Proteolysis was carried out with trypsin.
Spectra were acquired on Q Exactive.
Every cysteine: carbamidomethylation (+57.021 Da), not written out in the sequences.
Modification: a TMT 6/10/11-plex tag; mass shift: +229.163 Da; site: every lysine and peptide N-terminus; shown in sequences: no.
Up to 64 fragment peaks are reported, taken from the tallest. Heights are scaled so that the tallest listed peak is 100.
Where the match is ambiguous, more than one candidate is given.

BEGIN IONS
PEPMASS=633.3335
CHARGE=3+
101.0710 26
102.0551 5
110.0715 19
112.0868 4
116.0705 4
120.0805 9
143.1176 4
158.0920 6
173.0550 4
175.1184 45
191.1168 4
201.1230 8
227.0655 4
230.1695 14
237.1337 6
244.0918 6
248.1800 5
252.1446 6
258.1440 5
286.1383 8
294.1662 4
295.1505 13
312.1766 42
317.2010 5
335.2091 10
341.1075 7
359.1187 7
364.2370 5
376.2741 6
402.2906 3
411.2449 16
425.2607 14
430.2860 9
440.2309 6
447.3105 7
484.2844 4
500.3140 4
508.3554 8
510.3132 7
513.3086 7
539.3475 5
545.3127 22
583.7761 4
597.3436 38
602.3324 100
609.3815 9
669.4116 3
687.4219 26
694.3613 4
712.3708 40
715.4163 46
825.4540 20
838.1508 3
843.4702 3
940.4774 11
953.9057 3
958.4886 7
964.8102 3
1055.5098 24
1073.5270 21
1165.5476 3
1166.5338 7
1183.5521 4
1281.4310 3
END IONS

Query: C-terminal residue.
Residue: arginine (R).

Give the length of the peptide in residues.
15 residues long.

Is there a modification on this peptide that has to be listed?
Yes, it has deamidation on N3.

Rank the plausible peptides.
SLN[+0.9840]GIQDDIDSVVHR (almost certain, 99%)

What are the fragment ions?
602.3324	b4
715.4163	b5
175.1184	y1
312.1766	y2
712.3708	y6
597.3436	y5
101.0710	imm. Q
687.4219	a5
1055.5098	y9
545.3127	b3
1073.5270	b8
825.4540	y7
110.0715	imm. H
411.2449	y3
230.1695	intact tag
295.1505	y2-NH3
940.4774	y8
430.2860	b2
286.1383	internal LN[+0.9840]G
510.3132	y4
359.1187	internal QDD
1166.5338	y10-NH3
158.0920	y1-NH3
237.1337	internal VH
244.0918	internal QD
317.2010	b1
294.1662	y2-H2O
112.0868	imm. R-NH3
173.0550	internal N[+0.9840]G
694.3613	y6-H2O
583.7761	y10-NH3++
1165.5476	y10-H2O
402.2906	a2
843.4702	b6

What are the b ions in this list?
b1, b2, b3, b4, b5, b6 and b8.

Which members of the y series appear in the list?
y1, y2, y3, y4, y5, y6, y7, y8 and y9.